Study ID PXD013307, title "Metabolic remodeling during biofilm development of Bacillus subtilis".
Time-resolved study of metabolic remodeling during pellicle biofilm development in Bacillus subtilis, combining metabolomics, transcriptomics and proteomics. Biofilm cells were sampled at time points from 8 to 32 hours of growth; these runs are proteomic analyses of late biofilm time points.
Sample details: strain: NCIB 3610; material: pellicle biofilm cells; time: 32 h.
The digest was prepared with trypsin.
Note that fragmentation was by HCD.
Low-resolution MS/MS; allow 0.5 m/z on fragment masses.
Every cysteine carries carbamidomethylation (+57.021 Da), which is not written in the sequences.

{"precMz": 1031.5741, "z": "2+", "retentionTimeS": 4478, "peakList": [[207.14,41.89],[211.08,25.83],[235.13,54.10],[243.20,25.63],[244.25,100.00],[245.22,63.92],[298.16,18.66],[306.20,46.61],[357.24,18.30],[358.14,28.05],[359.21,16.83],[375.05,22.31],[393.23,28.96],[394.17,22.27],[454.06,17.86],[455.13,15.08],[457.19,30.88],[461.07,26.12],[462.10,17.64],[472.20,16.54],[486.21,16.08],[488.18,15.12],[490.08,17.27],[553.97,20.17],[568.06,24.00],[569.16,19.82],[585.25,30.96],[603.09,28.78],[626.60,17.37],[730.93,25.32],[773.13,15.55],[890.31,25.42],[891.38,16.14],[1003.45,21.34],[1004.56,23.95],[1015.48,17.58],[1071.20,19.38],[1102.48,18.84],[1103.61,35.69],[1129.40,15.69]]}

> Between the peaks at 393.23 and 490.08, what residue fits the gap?
Between the peaks lies a gap of 96.85, matching proline (P), for which the residue mass is 97.05.

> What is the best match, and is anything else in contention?
1. SFASPLPFIVISELM[+15.9949]GIPK - 99%

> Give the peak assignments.
y2 244.25, y3 357.24, y8 890.31, y9 1003.45, y10 1102.48, b2 235.13, b3 306.20, b4 393.23, b5 490.08, b6 603.09, b4-H2O 375.05, b5-H2O 472.20, b6-H2O 585.25, a2 207.14, y8 M+1 891.38